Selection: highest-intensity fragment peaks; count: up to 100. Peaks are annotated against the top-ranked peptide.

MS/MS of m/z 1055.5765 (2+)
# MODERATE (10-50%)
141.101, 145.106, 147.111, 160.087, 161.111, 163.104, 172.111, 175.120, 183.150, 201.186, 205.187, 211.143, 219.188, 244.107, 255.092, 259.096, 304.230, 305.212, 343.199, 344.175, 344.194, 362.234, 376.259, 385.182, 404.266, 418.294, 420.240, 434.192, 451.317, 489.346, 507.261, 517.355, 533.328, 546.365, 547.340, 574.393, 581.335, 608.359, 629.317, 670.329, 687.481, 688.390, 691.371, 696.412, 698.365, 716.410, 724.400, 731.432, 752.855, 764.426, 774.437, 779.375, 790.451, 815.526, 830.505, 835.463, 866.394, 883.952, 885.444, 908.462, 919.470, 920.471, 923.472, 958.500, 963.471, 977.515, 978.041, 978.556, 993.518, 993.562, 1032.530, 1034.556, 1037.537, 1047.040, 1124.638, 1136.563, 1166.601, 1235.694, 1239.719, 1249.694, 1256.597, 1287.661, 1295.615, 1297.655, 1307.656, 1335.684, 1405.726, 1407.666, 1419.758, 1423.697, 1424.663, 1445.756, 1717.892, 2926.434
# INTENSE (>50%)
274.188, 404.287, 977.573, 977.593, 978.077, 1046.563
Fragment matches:
b1 404.287
precursor-H2O^2+ 1046.563
b2 517.355
y1 175.120
y11 1295.615
b5 815.526
precursor-NH3^2+ 1047.040
y12 1423.697
b4 687.481
y9 1037.537
b3 574.393
y6 764.426
y10 1166.601
Possible sequences:
#1 [+304.2054]-VLGLQEEEGSSLEFLR: 99%
Mods: an iTRAQ 8-plex tag on the N-terminus; Elemental formula: C86[13C]7H152N23[15N]O31; Calculated monoisotopic mass: 2109.1261 Da; Precursor error: +5.9 ppm; Matched intensity: 18%; Bond coverage: 9 of 15; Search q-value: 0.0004; Precursor neutral mass: 2109.138 Da

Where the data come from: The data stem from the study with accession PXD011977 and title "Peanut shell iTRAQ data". The specimen is from Arachis hypogaea. Sample details: run type: fraction series; material: shell; extract: high-pH reversed-phase peptide fraction; itraq channels: mixed treatment conditions. The peptides come from proteins digested with trypsin. The spectra were recorded on TripleTOF 5600.